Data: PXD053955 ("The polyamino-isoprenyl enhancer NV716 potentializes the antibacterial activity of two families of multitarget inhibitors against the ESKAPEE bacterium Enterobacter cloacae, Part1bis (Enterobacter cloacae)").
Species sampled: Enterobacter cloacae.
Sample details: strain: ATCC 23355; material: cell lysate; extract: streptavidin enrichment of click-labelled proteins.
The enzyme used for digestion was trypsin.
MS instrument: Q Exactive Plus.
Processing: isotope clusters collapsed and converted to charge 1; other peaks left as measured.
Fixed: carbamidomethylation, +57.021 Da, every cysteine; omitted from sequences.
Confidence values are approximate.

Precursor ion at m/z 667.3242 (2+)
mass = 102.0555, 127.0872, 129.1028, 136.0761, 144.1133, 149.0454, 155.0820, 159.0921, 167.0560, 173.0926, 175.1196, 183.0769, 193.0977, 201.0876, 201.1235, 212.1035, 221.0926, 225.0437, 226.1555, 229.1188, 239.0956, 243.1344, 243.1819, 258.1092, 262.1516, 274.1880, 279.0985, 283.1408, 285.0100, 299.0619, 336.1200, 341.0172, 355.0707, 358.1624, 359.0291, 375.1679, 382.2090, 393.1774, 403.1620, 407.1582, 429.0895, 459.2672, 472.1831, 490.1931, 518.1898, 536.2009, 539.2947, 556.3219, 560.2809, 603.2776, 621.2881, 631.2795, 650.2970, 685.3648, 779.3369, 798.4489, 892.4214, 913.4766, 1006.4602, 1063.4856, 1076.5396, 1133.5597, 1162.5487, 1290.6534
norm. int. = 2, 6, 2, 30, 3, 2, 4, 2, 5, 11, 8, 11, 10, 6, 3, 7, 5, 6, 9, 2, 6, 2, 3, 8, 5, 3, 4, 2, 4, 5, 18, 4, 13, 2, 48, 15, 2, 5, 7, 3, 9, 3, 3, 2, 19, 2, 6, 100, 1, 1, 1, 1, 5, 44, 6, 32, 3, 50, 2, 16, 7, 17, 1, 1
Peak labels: y1 (175.12), y2 (274.19), y4 (459.27), y5 (556.32), y6 (685.36), y7 (798.45), y8 (913.48), y9 (1076.54), y10 (1133.56), b2 (201.09), b3 (258.11), b5 (536.20), y5-NH3 (539.29), b2-H2O (183.08), b4-H2O (403.16), b5-H2O (518.19), b6-H2O (631.28), a1 (102.06), a2 (173.09), internal-PG-CO (127.09), internal-PG (155.08), internal-GY-CO (193.10), internal-DI-CO (201.12), internal-GY (221.09), internal-DI (229.12), internal-IE (243.13), internal-YD (279.10), internal-PGQ (283.14), internal-GYD (336.12), internal-DIE (358.16), internal-PGQV (382.21), internal-AGYD (407.16), imm(Y) (136.08)
Peptide candidates:
1. EAGYDIEPGQVR [very strong]
Mods: none
Formula: C57H88N16O21
Theoretical neutral mass: 1332.6310 Da
Error: +2.1 ppm
Backbone bonds with an ion: 9 of 11
Residues the ladder does not order: E1-A2, G9-Q10